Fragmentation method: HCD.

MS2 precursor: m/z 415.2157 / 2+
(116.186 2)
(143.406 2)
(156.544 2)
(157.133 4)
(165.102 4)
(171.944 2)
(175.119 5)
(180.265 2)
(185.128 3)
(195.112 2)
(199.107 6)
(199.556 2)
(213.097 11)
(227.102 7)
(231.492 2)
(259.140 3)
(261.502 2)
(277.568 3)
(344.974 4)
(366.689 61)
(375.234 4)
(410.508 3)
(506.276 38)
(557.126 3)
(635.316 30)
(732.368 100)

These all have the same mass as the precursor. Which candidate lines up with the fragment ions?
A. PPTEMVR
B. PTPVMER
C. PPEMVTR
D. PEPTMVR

Answer C: PPEMVTR.

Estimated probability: 0.99
Peak identities: y1 175.119 | b2 195.112 | internal-PE-CO 199.107 | internal-PE 227.102 | y2-NH3 259.140 | y6^2 366.689 | y3 375.234 | y4 506.276 | y5 635.316 | y6 732.368